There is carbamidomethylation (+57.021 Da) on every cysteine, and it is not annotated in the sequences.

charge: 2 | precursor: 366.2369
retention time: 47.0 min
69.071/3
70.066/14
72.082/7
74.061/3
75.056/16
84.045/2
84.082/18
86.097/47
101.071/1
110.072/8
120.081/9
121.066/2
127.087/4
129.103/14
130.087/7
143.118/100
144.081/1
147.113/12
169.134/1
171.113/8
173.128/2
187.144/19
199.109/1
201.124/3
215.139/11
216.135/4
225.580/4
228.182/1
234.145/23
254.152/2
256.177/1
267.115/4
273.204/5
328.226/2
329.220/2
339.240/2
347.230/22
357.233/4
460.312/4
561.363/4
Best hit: GITILSK, 0.99
Mods: none; Precursor error: +0.5 ppm; Explained intensity: 78%; Backbone bonds with an ion: 5 of 6; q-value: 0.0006; Protein match: Large ribosomal subunit assembly factor BipA (bipA, O25225); Position in protein: 52-58; Measured neutral mass: 730.459 Da
Fragment ions: T immonium (74.06); K-NH3 immonium (84.08); L/I immonium (86.10); y1-H2O (129.10); y1-NH3 (130.09); a2 (143.12); y1 (147.11); b2 (171.11); int. LS-CO (173.13); int. IT-CO (187.14); int. LS (201.12); int. IT (215.14); y2-H2O (216.14); y2 (234.15); b3-H2O (254.15); int. ITI (328.23); y3-H2O (329.22); y3 (347.23); precursor-H2O^2 (357.23); y4 (460.31); y5 (561.36)

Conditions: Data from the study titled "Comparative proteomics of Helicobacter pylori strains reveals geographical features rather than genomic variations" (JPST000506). The sample: organism: Helicobacter pylori. Protease for the digest: trypsin.